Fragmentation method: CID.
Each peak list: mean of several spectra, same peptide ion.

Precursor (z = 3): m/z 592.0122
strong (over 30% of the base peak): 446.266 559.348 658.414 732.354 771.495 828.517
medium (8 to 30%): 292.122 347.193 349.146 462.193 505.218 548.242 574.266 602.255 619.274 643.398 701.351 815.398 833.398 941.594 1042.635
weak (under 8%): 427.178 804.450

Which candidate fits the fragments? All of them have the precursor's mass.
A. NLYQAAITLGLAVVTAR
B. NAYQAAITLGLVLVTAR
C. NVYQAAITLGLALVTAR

(B)

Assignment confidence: secure, 99%
Peak annotations:
y3: 347.193
y4: 446.266
y5: 559.348
y6: 658.414
y7: 771.495
y8: 828.517
y9: 941.594
y10: 1042.635
b3: 349.146
b5: 548.242
b6: 619.274
b7: 732.354
b8: 833.398
b6-NH3: 602.255
b8-H2O: 815.398
int YQ: 292.122